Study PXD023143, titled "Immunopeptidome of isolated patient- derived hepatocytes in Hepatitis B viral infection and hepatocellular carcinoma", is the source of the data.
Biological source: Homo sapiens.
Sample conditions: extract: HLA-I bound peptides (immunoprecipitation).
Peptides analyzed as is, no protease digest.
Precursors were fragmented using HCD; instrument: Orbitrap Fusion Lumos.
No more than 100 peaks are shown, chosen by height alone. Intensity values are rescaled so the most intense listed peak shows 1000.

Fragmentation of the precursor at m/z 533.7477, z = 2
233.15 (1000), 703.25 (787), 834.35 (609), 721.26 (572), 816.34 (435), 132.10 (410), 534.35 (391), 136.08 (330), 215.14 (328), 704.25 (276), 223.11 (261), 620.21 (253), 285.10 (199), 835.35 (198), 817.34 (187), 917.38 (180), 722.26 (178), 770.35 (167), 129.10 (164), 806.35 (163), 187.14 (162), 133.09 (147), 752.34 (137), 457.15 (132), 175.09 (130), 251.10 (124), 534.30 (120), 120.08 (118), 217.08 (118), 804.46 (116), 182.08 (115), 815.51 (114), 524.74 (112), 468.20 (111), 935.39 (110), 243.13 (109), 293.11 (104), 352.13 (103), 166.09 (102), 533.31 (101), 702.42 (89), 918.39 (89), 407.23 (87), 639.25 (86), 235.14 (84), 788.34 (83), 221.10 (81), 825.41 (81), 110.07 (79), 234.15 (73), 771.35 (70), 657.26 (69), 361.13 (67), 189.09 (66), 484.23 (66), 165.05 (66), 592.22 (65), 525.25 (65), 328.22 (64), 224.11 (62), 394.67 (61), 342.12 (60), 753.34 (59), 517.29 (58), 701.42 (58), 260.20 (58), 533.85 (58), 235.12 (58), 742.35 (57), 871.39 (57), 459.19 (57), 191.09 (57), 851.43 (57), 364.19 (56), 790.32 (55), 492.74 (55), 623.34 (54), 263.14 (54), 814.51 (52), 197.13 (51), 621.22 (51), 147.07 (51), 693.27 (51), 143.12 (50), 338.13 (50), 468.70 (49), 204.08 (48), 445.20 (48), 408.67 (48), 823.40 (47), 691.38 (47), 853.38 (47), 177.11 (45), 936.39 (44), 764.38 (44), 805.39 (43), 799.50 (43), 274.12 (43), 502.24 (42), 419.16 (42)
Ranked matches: {"M[Oxidation]HGDYTLTL": 0.99}
Modifications: oxidation on M1
Theoretical neutral mass: 1065.4801 Da
Precursor mass error: +0.7 ppm
Intensity explained: 61%
Bonds covered: 7 of 8
Neutral mass: 1065.481 Da
Order not fixed by the main ion series: M1-H2
Matched peaks:
233.15	y2
703.25	b6-H2O
834.35	b7
721.26	b6
816.34	b7-H2O
132.10	y1
136.08	imm Y
215.14	y2-H2O
704.25	b6-H2O iso1
620.21	b5
285.10	b2
835.35	b7 iso1
817.34	b7-H2O iso1
917.38	b8-H2O
722.26	b6 iso1
770.35	b7-CH4SO
806.35	a7
457.15	b4
524.74	p-H2O^2+
468.20	b8^2+
935.39	b8
352.13	b6-H2O^2+
918.39	b8-H2O iso1
221.10	b2-CH4SO
110.07	imm H
234.15	y2 iso1
771.35	b7-CH4SO iso1
657.26	b6-CH4SO
361.13	b6^2+
592.22	a5
525.25	p-H2O^2+ iso1
328.22	y3-H2O
342.12	b3
871.39	b8-CH4SO
459.19	b8-H2O^2+
621.22	b5 iso1
693.27	a6
468.70	b8^2+ iso1
408.67	b7-H2O^2+
764.38	y7-H2O